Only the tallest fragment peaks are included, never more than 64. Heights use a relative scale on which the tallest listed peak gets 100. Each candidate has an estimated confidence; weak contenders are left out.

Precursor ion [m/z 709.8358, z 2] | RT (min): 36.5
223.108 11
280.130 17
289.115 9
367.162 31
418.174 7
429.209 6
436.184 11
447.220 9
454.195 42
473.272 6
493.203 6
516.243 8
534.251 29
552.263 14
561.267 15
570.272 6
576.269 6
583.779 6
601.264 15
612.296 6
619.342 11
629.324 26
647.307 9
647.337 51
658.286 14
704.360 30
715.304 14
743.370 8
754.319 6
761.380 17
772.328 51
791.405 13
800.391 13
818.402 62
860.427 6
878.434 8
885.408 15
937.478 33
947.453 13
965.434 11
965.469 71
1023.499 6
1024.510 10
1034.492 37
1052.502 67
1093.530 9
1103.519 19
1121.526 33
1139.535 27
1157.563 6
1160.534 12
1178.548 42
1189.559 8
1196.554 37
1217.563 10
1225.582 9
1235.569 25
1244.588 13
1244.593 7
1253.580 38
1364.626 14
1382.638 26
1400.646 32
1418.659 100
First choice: SSSKGSLGGGFSSGGF (0.99)
Modifications: none; Chemical formula: C60H91N17O23; Calculated mass: 1417.6474 Da; Cleavages seen: 13 of 15; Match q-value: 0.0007; Protein match: Keratin, type I cytoskeletal 10 (KRT10, P13645); Measured neutral mass: 1417.657 Da; Specificity: one end was not made by the enzyme; Order taken from the database: K4-G5
Matched peaks:
y2 223.108
y3 280.130
int SSGG 289.115
y4 367.162
b5-H2O 429.209
y5-H2O 436.184
b5 447.220
y5 454.195
b6-H2O 516.243
b6 534.251
b13-H2O 2+ 561.267
b13 2+ 570.272
y6 601.264
a7 619.342
b7-H2O 629.324
b7 647.337
y7 658.286
b8 704.360
y8 715.304
b9-H2O 743.370
y9-H2O 754.319
b9 761.380
y9 772.328
b10-H2O 800.391
b10 818.402
y10 885.408
a11 937.478
b11-H2O 947.453
b11 965.469
a12 1024.510
b12-H2O 1034.492
b12 1052.502
b13-H2O 1121.526
b13 1139.535
y13 1157.563
b14-H2O 1178.548
b14 1196.554
a15 1225.582
b15-H2O 1235.569
y14 1244.593
b15 1253.580
precursor 1418.659

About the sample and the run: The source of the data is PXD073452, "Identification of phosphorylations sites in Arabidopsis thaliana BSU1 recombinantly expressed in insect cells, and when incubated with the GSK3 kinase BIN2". Organism of origin: Arabidopsis thaliana. The protein sample was treated with chymotrypsin for digestion.